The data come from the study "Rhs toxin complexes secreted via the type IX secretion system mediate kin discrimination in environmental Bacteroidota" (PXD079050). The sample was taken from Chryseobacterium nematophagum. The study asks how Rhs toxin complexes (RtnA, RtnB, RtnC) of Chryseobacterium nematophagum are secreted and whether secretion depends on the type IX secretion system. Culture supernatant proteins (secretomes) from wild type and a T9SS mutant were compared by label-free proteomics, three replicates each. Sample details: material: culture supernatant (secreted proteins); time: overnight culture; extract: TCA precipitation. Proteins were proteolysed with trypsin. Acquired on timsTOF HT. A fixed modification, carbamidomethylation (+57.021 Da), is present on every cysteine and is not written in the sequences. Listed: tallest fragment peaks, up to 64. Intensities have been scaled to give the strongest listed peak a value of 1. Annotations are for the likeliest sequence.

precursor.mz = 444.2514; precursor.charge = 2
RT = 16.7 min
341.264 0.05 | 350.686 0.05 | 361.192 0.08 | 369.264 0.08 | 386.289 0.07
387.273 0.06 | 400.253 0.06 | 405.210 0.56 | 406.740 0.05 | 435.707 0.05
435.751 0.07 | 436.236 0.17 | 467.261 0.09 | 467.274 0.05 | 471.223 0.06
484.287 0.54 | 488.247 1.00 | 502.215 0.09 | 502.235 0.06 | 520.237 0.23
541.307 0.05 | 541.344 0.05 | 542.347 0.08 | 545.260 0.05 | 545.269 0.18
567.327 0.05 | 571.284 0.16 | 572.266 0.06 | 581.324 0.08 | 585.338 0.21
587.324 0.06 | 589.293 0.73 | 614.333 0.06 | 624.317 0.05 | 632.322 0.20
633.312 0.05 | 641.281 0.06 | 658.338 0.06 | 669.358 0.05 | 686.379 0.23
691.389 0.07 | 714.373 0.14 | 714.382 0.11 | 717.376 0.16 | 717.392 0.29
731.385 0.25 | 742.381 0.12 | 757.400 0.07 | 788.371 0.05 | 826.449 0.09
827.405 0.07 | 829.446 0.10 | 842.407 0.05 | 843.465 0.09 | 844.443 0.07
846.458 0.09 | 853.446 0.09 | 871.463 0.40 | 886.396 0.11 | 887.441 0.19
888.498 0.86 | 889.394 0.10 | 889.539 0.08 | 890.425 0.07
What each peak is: 488.247 (y4); 589.293 (y5 +T); 717.392 (y6 +K); 400.253 (b4); 471.223 (y4-NH3); 571.284 (y5-H2O); 572.266 (y5-NH3); 350.686 (y6-NH3^2); 406.740 (y7-H2O^2)
Sequence: GLKTPSER 0.90
Mods: none | Molecular formula: C37H66N12O13 | Calculated mass: 886.4872 Da | Matched intensity: 25% | Bonds covered: 3 of 7 | Source protein: Proline--tRNA ligase (proS, A0A3M7TMM7) | Observed mass: 886.488 Da